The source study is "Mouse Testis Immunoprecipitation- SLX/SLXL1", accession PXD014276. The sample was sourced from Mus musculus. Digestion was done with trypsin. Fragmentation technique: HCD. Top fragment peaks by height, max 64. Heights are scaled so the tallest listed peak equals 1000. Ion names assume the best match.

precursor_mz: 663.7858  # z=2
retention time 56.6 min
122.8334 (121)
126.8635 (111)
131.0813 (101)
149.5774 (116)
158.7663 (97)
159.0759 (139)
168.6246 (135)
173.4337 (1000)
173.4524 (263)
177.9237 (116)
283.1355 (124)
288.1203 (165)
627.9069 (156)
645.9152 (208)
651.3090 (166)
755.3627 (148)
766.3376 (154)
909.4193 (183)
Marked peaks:
y6+: 651.3090
y7+: 766.3376
b2+: 159.0759
b3+: 288.1203
a2+: 131.0813
Proposed peptide: SAEMAADAGDNFK
Confidence: fairly confident
PTMs: none | Bond coverage: 4 of 12 | Protein's organism: Mus musculus | Measured neutral mass: 1325.557 Da | Order not fixed by the main ion series: S1-A2, M4-A6, A8-K13